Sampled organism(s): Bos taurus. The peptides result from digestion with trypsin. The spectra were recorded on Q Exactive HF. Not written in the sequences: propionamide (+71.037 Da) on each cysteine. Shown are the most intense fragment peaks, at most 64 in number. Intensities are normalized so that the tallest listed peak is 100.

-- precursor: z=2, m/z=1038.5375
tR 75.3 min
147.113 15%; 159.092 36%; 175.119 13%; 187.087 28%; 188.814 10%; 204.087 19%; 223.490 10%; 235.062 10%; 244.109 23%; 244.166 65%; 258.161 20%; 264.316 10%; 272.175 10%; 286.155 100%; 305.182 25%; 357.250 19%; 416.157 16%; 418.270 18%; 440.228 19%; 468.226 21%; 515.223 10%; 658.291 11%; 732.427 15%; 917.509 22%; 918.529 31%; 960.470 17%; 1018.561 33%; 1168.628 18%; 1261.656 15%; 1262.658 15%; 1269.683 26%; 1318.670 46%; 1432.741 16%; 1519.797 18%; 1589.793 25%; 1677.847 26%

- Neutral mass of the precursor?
  Neutral mass: 2075.060 Da; formula: (m/z − 1.00728) × 2.

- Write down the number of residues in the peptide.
  The peptide is 18 residues long.

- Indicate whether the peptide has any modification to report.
  The answer is no.

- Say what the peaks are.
  y1 +K 147.113
y2 +P 244.166
y3 +I 357.250
y8 918.529
y10 +SY 1168.628
y11 +T 1269.683
y12 +Y 1432.741
y13 +S 1519.797
y15 +GT 1677.847
b2 +VW 286.155
a2 258.161
immonium W 159.092

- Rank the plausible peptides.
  {"VWIGTSYTSYGLYEVIPK": "secure, 99%"}
Likely also present: EIGWGDVGGWTGQGGSILGTK (2+, m/z 1038.01): y3 305.182, y4 418.270, y8 732.427, y10 917.509, y11 1018.561, y13 1261.656, y14 1318.670, y17 1589.793